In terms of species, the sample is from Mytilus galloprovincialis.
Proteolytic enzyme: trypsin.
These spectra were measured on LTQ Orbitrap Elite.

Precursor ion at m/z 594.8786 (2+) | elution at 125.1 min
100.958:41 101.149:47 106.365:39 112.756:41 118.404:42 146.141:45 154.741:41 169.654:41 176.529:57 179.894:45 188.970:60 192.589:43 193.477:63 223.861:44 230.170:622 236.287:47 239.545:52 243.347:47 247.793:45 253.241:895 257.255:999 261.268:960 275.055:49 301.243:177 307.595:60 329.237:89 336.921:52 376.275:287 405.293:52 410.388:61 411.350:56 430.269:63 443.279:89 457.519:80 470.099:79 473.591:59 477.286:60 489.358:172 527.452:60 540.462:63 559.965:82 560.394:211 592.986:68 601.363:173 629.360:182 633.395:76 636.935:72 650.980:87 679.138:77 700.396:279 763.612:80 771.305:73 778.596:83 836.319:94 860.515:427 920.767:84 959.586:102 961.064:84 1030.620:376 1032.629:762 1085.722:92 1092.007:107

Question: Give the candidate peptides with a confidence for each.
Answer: (tmt)-VGGWALK(tmt)
Confidence: very high
Other possibilities: -

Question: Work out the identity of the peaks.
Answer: 230.17 [intact tag], 301.24 [a1], 329.24 [b1], 376.28 [y1], 443.28 [b3], 489.36 [y2], 560.39 [y3], 601.36 [a4], 629.36 [b4], 700.40 [b5], 860.52 [y6]

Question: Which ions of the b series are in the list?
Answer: b1, b3, b4 and b5.